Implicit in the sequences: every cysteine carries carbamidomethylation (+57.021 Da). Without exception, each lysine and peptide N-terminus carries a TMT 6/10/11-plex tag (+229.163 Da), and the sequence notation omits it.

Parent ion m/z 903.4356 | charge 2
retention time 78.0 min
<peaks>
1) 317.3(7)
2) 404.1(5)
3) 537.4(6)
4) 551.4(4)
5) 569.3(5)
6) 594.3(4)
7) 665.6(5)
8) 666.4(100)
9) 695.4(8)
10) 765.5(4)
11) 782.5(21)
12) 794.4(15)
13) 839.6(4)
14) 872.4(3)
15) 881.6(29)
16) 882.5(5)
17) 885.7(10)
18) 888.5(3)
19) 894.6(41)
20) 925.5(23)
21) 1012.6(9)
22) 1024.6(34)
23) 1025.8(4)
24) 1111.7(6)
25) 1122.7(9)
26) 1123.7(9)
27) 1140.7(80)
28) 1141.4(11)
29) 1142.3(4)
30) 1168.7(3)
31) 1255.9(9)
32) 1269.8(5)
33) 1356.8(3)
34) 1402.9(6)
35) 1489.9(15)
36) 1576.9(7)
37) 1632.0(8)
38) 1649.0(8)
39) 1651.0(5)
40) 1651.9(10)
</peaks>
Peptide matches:
1. SSFDQMVSGTSFQR | almost certain
Theoretical neutral mass: 1804.8617 Da | Explained intensity: 86% | Organism: Mus musculus | Order not shown by the fragments: F12-Q13
Marked peaks: 317.3 b1, 404.1 b2, 537.4 y4, 551.4 b3, 666.4 b4, 695.4 y6, 765.5 y7-NH3, 782.5 y7, 794.4 b5, 881.6 y8, 882.5 y8 M+1, 894.6 p-H2O^2, 925.5 b6, 1012.6 y9, 1024.6 b7, 1025.8 b7 M+1, 1111.7 b8, 1122.7 y10-H2O, 1123.7 y10-NH3, 1140.7 y10, 1168.7 b9, 1255.9 y11, 1269.8 b10, 1356.8 b11, 1402.9 y12, 1489.9 y13, 1632.0 b13

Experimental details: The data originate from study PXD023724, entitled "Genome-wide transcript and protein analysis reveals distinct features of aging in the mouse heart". Origin (species): Mus musculus. Conditions of this sample: strain: Diversity Outbred; material: heart; mixed in run: 10 mice of ages 6, 12 and 18 months, both sexes. Digestion of the proteins employed trypsin. Instrument used: Orbitrap Fusion. Fragmentation used: CID. Fragment masses are of low resolution, good to about 0.5 m/z.